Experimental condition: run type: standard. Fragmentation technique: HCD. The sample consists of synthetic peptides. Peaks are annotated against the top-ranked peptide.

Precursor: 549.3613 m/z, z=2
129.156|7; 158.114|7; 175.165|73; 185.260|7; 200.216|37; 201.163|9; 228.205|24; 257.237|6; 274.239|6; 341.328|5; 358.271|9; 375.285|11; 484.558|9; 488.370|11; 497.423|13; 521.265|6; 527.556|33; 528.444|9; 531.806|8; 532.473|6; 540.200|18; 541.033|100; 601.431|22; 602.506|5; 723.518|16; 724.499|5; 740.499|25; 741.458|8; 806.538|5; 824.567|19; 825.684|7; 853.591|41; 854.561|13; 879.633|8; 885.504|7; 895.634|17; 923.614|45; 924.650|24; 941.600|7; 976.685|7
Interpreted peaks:
806.538  b(7)-H2O
923.614  b(8)
Best candidate: NLLRLITVR
Probability: 60%
Neutral mass: 1096.708 Da